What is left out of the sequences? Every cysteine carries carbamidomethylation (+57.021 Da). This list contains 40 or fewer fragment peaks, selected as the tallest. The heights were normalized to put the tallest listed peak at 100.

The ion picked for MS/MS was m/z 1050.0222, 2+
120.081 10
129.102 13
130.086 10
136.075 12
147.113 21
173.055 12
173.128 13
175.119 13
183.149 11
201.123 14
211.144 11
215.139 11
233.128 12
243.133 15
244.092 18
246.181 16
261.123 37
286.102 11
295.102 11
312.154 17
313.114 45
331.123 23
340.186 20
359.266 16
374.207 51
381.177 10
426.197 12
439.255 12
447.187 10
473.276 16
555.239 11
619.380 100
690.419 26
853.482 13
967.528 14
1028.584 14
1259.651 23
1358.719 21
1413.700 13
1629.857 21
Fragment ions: 129.10 y1-H2O; 130.09 y1-NH3; 136.08 Y immonium; 147.11 y1; 173.06 b2; 173.13 internal SI-CO; 201.12 internal SI; 215.14 internal IE-CO; 233.13 internal PY-CO; 243.13 internal IE; 244.09 b3; 246.18 y2; 261.12 internal PY; 313.11 b4-H2O; 331.12 b4; 359.27 y3; 374.21 internal PYL; 426.20 b5-H2O; 447.19 internal IW[Dioxidation]D; 473.28 internal PYLV; 555.24 b6-H2O; 619.38 y5; 690.42 y6; 853.48 y7; 967.53 y8; 1413.70 y11
Suggested sequence: GDASIEIW[Dioxidation]DLNYAPYLVK 0.85
Modified residues: dioxidation on W8
Elemental formula: C97H143N21O31
Calculated mass: 2098.0259 Da
Precursor mass error: +1.9 ppm
Cleavages seen: 11 of 17
Residues the ladder does not order: G1-D2, I5-I7, W8-L10, P14-Y15

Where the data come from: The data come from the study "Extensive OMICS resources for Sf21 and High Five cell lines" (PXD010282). Organisms in this study: Spodoptera frugiperda and Trichoplusia ni. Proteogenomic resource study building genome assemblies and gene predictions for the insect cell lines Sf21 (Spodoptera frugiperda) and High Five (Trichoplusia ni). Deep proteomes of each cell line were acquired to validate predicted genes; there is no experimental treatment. Cleavage enzyme: trypsin. Charge deconvolution was applied to those fragments whose charge was readable.